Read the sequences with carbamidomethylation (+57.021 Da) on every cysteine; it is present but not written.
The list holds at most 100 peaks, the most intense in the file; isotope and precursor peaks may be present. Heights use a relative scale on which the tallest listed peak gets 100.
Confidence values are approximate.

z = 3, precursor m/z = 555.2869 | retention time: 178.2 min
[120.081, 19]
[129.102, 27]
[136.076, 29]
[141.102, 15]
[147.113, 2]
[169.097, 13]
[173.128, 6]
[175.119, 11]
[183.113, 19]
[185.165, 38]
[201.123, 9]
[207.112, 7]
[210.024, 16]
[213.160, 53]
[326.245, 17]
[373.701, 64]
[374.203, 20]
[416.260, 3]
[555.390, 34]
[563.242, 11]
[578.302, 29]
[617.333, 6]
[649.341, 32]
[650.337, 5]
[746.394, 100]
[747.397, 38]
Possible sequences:
1) AYDNVIEIPAFQQR (confidence 90%)
Mass error: +1.4 ppm
Share of listed intensity explained: 77%
Backbone bonds with an ion: 5 of 13
Source protein: Mannosyltransferase (PP_1780, Q88LZ6)
Protein's organism: Pseudomonas putida
Precursor neutral mass: 1662.839 Da
Order taken from the database: A1-V5, I6-I8, F11-Q13
Marked peaks:
| m/z | ion |
|---|---|
| 120.081 | imm F |
| 136.076 | imm Y |
| 141.102 | int(PA-CO) |
| 169.097 | int(PA) |
| 175.119 | y1 |
| 185.165 | int(VI-CO) |
| 207.112 | a2 |
| 213.160 | int(VI) |
| 373.701 | y6^2 |
| 374.203 | y6^2 iso1 |
| 563.242 | b5 |
| 578.302 | y4 |
| 649.341 | y5 |
| 746.394 | y6 |
| 747.397 | y6 iso1 |

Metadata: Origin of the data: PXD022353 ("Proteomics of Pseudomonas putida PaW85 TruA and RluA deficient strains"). The sample was sourced from Pseudomonas putida KT2440. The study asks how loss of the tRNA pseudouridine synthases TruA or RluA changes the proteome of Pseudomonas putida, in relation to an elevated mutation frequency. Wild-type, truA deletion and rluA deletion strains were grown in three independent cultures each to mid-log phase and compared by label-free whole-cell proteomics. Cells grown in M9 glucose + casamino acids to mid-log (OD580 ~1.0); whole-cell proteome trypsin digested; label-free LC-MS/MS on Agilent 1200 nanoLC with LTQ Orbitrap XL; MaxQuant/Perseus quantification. Recorded for this sample: strain: PaW85 (KT2440 isogenic); material: whole cells; genotype: wild type; medium: M9 glucose + casamino acids; time: mid-log phase. The proteins underwent trypsin digestion. The mass spectrometer used for acquisition was LTQ Orbitrap XL.